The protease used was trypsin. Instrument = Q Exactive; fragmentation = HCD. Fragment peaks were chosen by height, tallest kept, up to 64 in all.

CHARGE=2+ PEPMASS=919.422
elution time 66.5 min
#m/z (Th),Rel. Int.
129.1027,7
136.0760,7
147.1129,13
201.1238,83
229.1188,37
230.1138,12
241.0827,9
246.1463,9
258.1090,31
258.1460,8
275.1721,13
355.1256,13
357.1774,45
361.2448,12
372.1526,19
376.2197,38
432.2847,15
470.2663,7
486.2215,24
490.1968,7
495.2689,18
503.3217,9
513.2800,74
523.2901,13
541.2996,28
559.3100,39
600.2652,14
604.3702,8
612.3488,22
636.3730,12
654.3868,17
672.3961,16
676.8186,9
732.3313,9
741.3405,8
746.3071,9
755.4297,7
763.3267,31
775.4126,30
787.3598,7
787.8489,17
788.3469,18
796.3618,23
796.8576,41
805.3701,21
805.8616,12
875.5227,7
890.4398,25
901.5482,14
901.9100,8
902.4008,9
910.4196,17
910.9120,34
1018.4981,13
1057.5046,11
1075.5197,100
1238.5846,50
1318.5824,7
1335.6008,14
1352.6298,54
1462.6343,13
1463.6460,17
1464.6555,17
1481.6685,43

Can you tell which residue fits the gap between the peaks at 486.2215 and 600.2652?
Gap of 114.0437 observed, consistent with residue mass 114.0429 for asparagine (N).

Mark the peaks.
{"147.1129": "y1", "275.1721": "y2", "376.2197": "y3", "513.2800": "y4", "612.3488": "y5", "775.4126": "y6", "890.4398": "y7", "1018.4981": "y8", "1075.5197": "y9", "1238.5846": "y10", "1352.6298": "y11", "676.8186": "y11^2", "1481.6685": "y12", "741.3405": "y12^2", "805.3701": "y13^2", "229.1188": "b2", "357.1774": "b3", "486.2215": "b4", "600.2652": "b5", "763.3267": "b6", "1462.6343": "b12", "129.1027": "y1-H2O", "258.1460": "y2-NH3", "495.2689": "y4-H2O", "1057.5046": "y9-H2O", "1335.6008": "y11-NH3", "1464.6555": "y12-NH3", "732.3313": "y12-H2O^2", "796.3618": "y13-H2O^2", "796.8576": "y13-NH3^2", "746.3071": "b6-NH3", "201.1238": "a2", "910.4196": "parent-H2O^2", "910.9120": "parent-NH3^2", "230.1138": "internal TQ", "258.1090": "internal QE", "372.1526": "internal QEN", "136.0760": "imm Y", "1463.6460": "b12 M+1"}

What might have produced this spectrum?
1) DIQENYGQDYVHTQK	99%